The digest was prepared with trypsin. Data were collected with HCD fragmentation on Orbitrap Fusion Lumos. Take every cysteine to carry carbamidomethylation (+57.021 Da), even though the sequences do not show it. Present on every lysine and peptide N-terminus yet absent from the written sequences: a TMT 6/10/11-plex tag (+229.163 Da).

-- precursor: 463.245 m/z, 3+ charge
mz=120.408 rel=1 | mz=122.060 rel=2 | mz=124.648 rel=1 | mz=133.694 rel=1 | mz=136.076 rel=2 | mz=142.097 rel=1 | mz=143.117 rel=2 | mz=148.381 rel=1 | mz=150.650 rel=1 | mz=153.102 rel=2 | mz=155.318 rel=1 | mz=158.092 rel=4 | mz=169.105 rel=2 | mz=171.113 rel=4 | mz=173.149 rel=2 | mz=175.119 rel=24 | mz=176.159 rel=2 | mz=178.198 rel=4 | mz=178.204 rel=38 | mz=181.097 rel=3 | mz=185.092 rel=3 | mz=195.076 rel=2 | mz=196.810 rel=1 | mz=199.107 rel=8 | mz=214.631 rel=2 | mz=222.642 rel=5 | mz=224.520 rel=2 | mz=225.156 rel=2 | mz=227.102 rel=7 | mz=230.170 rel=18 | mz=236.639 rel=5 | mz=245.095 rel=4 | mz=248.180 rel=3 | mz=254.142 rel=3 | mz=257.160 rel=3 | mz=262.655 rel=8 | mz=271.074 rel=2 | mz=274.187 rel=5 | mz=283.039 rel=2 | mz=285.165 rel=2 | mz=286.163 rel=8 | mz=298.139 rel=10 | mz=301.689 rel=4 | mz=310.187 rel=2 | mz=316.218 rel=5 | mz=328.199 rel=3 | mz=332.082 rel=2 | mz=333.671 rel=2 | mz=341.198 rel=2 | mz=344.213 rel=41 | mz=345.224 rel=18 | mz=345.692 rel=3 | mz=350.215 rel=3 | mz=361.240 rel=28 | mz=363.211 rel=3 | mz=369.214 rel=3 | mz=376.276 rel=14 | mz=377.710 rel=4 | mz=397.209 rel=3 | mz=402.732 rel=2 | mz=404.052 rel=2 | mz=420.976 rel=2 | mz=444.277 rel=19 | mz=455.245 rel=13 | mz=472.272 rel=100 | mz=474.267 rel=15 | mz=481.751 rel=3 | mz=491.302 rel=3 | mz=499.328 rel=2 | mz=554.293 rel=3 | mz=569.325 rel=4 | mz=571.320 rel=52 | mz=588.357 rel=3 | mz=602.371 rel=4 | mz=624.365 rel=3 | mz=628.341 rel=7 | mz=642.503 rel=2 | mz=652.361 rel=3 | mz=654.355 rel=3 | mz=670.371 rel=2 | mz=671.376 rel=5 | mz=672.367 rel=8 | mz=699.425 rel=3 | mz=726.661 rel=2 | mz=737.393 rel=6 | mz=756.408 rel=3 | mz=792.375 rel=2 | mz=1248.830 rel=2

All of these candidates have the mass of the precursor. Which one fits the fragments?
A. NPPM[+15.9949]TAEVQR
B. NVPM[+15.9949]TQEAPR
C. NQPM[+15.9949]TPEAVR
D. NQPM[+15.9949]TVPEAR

C, peptide NQPM[+15.9949]TPEAVR. Matched fragment ions of the b and y series: 2 for A, 2 for B, 10 for C and 7 for D.

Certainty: 99%
Ions assigned: b2 at 472.272, y5 at 571.320, b1 at 344.213, y1 at 175.119, a2 at 444.277, y3 at 345.224, cleaved tag at 230.170, y4 at 474.267, b2-NH3 at 455.245, internal PEA at 298.139, y6 at 672.367, y5^2 at 286.163, internal TP at 199.107, internal PE at 227.102, y2 at 274.187, a1 at 316.218, y1-NH3 at 158.092, internal AV at 171.113, b3 at 569.325, internal PM[+15.9949] at 245.095, internal PEAV at 397.209, internal TP-H2O at 181.097, b4-CH4SO at 652.361, y6-H2O at 654.355, y3-NH3 at 328.199, y2-NH3 at 257.160, y5-NH3 at 554.293, internal AV-CO at 143.117